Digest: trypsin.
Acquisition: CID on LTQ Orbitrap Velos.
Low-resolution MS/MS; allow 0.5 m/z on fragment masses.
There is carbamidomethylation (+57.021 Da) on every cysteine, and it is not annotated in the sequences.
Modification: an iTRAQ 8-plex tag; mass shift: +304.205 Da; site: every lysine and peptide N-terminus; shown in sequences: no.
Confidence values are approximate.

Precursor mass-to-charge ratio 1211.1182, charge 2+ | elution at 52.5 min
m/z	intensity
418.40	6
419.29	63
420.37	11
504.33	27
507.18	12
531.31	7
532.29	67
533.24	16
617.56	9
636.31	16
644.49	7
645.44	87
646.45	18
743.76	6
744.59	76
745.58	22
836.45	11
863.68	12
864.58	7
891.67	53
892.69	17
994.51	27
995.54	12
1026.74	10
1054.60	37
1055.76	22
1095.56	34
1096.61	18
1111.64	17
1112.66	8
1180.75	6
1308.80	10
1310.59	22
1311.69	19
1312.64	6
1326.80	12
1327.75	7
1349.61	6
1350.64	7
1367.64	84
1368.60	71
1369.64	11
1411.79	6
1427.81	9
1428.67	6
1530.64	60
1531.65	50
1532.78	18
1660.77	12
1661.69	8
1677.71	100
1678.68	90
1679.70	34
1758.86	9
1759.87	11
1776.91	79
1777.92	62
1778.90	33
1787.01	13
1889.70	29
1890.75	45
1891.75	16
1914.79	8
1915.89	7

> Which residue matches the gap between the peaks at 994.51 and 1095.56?
The spacing of 101.05 matches threonine (T), whose residue mass is 101.05.

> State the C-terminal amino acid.
R, that is, arginine.

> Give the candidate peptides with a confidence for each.
NIIVFYGSQTGTAEEFANR
How sure: 99%
Not ruled out: none

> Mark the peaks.
419.29: b1
420.37: b1 isotope
504.33: a2
507.18: y4
532.29: b2
533.24: b2 isotope
617.56: a3
636.31: y5
645.44: b3
646.45: b3 isotope
744.59: b4
745.58: b4 isotope
836.45: y7
863.68: a5
891.67: b5
892.69: b5 isotope
994.51: y9
995.54: y9 isotope
1026.74: a6
1054.60: b6
1055.76: b6 isotope
1095.56: y10
1096.61: y10 isotope
1111.64: b7
1112.66: b7 isotope
1180.75: b8-H2O
1308.80: b9-H2O
1310.59: y12
1311.69: y12 isotope
1326.80: b9
1327.75: b9 isotope
1349.61: y13-H2O
1350.64: y13-NH3
1367.64: y13
1368.60: y13 isotope
1427.81: b10
1428.67: b10 isotope
1530.64: y14
1531.65: y14 isotope
1660.77: y15-NH3
1661.69: y15-NH3 isotope
1677.71: y15
1678.68: y15 isotope
1758.86: y16-H2O
1759.87: y16-NH3
1776.91: y16
1777.92: y16 isotope
1889.70: y17
1914.79: b15
1915.89: b15 isotope

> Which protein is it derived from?
NADPH--cytochrome P450 reductase (Por, P00388, Rattus norvegicus), residues 79 to 97.

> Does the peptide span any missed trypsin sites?
Missed sites: 0.

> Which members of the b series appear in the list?
b1, b2, b3, b4, b5, b6, b7, b9, b10 and b15.